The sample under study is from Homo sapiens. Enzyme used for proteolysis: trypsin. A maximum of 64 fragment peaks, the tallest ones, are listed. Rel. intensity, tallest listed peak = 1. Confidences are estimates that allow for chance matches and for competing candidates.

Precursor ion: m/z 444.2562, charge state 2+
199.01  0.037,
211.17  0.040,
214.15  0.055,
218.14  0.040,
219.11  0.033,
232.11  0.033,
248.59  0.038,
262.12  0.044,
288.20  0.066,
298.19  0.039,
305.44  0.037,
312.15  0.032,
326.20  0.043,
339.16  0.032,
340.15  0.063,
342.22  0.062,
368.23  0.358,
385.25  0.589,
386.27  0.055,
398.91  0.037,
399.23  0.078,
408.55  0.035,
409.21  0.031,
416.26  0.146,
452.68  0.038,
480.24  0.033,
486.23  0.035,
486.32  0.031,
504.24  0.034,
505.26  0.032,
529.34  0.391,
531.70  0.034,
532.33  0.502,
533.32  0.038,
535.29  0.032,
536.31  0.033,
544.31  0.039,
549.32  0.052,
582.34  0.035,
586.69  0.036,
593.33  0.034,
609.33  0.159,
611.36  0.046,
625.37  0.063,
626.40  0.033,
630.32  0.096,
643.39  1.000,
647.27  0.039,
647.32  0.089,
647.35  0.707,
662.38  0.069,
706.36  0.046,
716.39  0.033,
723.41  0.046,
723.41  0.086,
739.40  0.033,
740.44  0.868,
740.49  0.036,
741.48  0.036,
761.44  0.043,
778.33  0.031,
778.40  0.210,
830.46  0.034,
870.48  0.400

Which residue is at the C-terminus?
That is arginine (R).

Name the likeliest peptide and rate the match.
FPNLQLR [99%]

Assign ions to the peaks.
643.39 y5; 740.44 y6; 529.34 y4; 416.26 y3; 723.41 y6-NH3; 399.23 y3-NH3; 288.20 y2